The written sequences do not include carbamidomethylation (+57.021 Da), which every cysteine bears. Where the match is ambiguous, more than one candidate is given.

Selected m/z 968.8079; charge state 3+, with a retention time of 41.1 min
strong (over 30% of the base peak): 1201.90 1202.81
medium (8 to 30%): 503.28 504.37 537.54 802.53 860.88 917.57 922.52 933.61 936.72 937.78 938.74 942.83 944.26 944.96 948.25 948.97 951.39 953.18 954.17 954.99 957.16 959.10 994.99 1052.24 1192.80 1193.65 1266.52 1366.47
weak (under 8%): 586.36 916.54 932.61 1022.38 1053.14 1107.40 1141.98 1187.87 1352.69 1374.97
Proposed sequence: YSIAEQHSPLPLTTGVDRDALDEAQR with a sodium ion in place of a proton (+21.982 Da) (unlocalised)
Confidence in the match: weak
Assignments:
mz,ion
503.28,y4+
504.37,y4+ isotope
537.54,y9++
802.53,y7+
917.57,y8+
994.99,y18++ or b18++
1052.24,b19++
1107.40,y20++
1192.80,b22-H2O++
1201.90,b22++
1266.52,b23++

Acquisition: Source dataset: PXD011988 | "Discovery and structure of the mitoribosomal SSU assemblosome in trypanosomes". Source organism: Trypanosoma brucei brucei TREU927. Sample details: strain: TREU927; material: affinity-purified mitoribosomal small subunit assembly intermediate. Cleavage enzyme: trypsin. Measured on LTQ Orbitrap Elite. Fragment masses are of low resolution, good to about 0.5 m/z.